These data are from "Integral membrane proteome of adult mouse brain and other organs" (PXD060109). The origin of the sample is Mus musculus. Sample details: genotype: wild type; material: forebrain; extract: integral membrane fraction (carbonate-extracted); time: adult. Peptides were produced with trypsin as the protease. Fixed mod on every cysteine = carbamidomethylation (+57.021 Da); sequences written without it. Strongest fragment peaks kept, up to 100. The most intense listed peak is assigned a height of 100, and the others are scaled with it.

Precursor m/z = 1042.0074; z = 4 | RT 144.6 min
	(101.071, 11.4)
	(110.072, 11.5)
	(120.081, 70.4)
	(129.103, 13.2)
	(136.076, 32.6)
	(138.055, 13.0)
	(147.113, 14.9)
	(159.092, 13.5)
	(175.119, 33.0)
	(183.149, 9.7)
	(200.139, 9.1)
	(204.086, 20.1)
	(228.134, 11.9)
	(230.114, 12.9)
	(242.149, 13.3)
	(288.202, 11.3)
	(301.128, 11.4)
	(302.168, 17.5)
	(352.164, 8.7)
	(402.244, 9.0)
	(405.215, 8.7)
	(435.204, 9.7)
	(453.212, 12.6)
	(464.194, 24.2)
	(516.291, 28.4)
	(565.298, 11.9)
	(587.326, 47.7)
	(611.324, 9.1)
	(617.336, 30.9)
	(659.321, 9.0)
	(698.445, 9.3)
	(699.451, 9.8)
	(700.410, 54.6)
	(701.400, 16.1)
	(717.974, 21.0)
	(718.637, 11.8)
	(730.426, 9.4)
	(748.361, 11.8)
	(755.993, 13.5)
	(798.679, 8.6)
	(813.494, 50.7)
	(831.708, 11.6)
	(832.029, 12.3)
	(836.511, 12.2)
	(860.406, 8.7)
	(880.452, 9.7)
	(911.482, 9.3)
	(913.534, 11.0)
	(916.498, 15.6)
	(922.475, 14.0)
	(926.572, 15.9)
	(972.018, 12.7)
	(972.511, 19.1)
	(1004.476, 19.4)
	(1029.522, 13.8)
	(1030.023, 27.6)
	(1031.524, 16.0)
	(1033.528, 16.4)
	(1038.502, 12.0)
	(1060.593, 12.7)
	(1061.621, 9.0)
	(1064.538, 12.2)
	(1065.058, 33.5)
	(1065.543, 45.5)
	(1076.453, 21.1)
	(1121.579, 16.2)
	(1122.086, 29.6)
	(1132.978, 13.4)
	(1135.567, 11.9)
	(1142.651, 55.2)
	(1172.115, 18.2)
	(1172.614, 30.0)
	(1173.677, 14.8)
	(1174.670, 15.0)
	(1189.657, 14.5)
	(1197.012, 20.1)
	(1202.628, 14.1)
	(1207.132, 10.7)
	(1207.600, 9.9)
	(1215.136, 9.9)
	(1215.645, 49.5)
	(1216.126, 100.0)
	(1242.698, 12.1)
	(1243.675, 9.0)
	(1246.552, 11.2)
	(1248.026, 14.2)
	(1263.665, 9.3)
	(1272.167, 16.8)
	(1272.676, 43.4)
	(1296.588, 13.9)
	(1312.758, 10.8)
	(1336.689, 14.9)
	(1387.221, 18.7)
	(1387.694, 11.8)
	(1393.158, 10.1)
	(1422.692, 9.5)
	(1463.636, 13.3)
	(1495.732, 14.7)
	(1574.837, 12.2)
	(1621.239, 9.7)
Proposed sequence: no confident match